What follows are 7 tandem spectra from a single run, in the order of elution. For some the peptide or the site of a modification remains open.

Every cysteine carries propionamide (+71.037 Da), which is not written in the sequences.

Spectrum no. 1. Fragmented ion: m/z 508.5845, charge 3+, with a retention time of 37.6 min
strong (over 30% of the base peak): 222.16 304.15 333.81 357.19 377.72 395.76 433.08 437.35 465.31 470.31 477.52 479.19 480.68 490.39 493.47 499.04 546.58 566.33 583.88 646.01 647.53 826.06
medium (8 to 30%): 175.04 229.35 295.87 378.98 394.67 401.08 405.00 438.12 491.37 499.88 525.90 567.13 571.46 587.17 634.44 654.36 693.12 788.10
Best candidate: EKVDDQEIEYVR with an M+1 precursor
Conf.: 0.99
Alternative assignments: -
Calculated mass: 1521.7311 Da
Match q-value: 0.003
Assignments:
* 175.04 = y1
* 357.19 = b3
* 405.00 = y6^2
* 437.35 = y3
* 465.31 = y11^3
* 479.19 = b8^2
* 566.33 = y4
* 583.88 = y9^2
* 587.17 = b5

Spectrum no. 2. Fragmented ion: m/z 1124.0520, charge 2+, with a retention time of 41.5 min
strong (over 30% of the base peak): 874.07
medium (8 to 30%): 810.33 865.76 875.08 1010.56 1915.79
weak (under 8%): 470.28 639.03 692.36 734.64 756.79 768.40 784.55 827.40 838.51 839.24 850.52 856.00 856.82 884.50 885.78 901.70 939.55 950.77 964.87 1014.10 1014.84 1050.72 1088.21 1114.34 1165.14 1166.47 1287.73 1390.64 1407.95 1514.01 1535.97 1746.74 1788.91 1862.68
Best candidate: LISADPNGANKSSEECVEIAK with an M+1 precursor
Conf.: 0.99
Alternative assignments: -
Calculated mass: 2245.0896 Da
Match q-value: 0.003
Assignments:
* 839.24 = b9
* 874.07 = y16^2
* 1010.56 = y19^2
* 1390.64 = y12-NH3
* 1746.74 = y16
* 1915.79 = b18

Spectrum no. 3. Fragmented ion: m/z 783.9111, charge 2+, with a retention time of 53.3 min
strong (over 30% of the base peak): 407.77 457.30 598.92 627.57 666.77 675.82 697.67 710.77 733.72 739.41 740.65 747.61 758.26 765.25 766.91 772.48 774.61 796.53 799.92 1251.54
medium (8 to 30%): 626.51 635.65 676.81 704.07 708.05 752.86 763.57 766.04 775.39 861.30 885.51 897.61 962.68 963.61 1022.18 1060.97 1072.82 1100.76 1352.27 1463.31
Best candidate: SQVGTMYGTLAKGPR with an M+1 precursor
Conf.: 0.75
Alternative assignments: -
Assignments:
* 457.30 = y4
* 626.51 = y12^2
* 675.82 = y13^2
* 774.61 = p-H2O^2
* 962.68 = y9
* 963.61 = y9 isotope
* 1251.54 = y12

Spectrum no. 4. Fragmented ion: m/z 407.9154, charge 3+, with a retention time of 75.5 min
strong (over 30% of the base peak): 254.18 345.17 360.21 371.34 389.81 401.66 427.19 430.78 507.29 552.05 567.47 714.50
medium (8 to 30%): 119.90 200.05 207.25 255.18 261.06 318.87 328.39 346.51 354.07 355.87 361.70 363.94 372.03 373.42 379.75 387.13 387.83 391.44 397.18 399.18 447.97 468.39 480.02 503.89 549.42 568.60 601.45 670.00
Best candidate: RLPLSFFGKR with an M+1 precursor
Conf.: 0.60
Alternative assignments: -
Assignments:
* 119.90 = Imm-F
* 254.18 = y4^2
* 355.87 = y9^3
* 360.21 = y3
* 371.34 = y6^2
* 401.66 = p-H2O^3
* 507.29 = y4
* 567.47 = b5
* 714.50 = b6

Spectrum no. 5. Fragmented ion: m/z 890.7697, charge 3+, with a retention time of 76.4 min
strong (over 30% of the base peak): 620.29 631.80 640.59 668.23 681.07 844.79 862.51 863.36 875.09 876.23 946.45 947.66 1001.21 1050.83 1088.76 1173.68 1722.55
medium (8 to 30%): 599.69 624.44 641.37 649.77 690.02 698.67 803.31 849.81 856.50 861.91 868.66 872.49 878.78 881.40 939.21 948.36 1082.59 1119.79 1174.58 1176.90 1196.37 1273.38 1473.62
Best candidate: CAADHVAENTITVVNLPNDEMKGR with an M+2 precursor
Conf.: 0.60
Alternative assignments: CAADHVAENTITVVN(+0.98)LPNDEMKGR with an M+1 precursor 0.20
Deamidation and a 13C precursor both add about 1 Da.
Assignments (top candidate):
* 620.29 = y5
* 649.77 = b12^2
* 668.23 = b6
* 690.02 = b13-H2O^2
* 698.67 = b13^2
* 861.91 = b16^2
* 946.45 = y8
* 1001.21 = y18^2
* 1050.83 = y19^2
* 1173.68 = y10
* 1174.58 = y10 isotope
* 1176.90 = y21^2
* 1196.37 = b11

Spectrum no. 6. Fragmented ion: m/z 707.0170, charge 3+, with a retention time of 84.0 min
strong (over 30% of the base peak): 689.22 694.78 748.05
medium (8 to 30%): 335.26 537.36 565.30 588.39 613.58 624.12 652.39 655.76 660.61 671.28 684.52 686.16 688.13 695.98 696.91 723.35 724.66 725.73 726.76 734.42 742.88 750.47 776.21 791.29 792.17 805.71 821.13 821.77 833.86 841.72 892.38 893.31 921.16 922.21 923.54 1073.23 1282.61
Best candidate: YTDGKPEFLSSGIVSTTGMK with an M+1 precursor
Conf.: 0.99
Alternative assignments: -
Calculated mass: 2117.0351 Da
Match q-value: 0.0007
Assignments:
* 335.26 = y3
* 537.36 = y5
* 565.30 = b5
* 613.58 = b11^2
* 624.12 = y6
* 689.22 = b13-H2O^2
* 723.35 = y7
* 748.05 = b14^2
* 791.29 = b7 or b15^2
* 841.72 = y16^2 or b16^2
* 892.38 = b17^2
* 921.16 = b18^2
* 1282.61 = b12

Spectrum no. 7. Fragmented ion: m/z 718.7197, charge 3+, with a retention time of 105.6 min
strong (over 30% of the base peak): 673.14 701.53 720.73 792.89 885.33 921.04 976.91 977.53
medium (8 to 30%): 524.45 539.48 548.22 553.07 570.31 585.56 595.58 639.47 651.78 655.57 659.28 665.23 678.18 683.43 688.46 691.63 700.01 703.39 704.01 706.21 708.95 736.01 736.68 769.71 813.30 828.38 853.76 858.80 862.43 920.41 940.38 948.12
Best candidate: AEIANADAIIVAADKN(+0.98)VPMAR
Conf.: 0.45
Alternative assignments: -
Assignments:
* 570.31 = b6
* 688.46 = y6
* 700.01 = y13^2
* 792.89 = y15^2
* 828.38 = y16^2
* 885.33 = y17^2
* 921.04 = y18^2
* 977.53 = y19^2

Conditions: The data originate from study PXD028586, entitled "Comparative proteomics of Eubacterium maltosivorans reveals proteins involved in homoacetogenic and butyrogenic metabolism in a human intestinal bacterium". The sample originates from Eubacterium maltosivorans. Cells harvested at late exponential phase; in-stage-tip preparation with DTT reduction, acrylamide alkylation, on-tip trypsin digestion on C18 membranes; nanoLC-MS/MS on an LTQ-Orbitrap XL. Recorded for this sample: material: cells; time: late exponential phase. For digestion, trypsin was used. Fragmentation method: CID. MS2 resolution: low (0.5 m/z tolerance).